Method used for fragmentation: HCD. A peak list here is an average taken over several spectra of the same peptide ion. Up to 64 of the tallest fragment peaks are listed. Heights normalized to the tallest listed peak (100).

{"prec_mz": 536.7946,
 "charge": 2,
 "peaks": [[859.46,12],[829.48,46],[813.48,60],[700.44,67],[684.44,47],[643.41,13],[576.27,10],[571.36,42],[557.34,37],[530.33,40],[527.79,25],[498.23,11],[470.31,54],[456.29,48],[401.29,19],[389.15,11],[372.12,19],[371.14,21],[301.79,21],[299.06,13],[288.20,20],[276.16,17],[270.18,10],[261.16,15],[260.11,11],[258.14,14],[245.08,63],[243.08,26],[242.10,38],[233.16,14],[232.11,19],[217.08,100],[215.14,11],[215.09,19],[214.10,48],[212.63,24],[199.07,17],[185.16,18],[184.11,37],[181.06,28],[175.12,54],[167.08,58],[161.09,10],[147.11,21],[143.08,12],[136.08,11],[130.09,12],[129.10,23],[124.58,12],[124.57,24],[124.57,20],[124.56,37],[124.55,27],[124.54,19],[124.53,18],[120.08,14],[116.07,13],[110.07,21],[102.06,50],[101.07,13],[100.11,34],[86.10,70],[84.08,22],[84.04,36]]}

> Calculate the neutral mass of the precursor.
Taking the proton mass 1.00728 off the m/z and then multiplying by 2 gives 1071.575 Da.

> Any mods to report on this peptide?
Yes; methylation on T5.

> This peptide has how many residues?
9 residues long.

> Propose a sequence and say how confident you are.
QMEIT(+14.02)PAIR (prob. 99%)

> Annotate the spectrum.
84.04 imm E-H2O, 86.10 imm L/I, 101.07 a1, 102.06 imm E, 175.12 y1, 232.11 a2, 242.10 b2-H2O, 243.08 b2-NH3, 260.11 b2, 288.20 y2, 371.14 b3-H2O, 372.12 b3-NH3, 389.15 b3, 456.29 y4, 527.79 precursor-H2O²⁺, 571.36 y5, 684.44 y6, 813.48 y7

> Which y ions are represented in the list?
y1, y2, y4, y5, y6 and y7.